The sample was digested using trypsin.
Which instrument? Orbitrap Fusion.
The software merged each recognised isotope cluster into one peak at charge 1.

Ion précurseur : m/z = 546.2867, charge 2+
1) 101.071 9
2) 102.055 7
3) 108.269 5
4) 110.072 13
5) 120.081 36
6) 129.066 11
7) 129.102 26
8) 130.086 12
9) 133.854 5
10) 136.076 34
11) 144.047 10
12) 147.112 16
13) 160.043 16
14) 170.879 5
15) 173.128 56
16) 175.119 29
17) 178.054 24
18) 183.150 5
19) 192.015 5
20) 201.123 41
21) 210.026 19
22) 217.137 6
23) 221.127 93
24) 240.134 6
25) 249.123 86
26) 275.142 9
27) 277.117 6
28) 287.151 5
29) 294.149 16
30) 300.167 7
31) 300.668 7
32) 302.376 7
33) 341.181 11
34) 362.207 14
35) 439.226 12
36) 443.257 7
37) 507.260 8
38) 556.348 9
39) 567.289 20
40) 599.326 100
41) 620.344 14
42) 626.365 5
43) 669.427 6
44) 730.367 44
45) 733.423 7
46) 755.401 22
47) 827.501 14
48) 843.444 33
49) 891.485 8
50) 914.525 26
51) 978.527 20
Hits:
1. TFIMPGQAAR: 70%
Neutral mass: 1090.559 Da
Fragment ions:
101.07 → Q immonium
120.08 → F immonium
175.12 → y1
221.13 → a2
249.12 → b2
300.17 → y6²⁺
362.21 → b3
599.33 → y6
730.37 → y7
843.44 → y8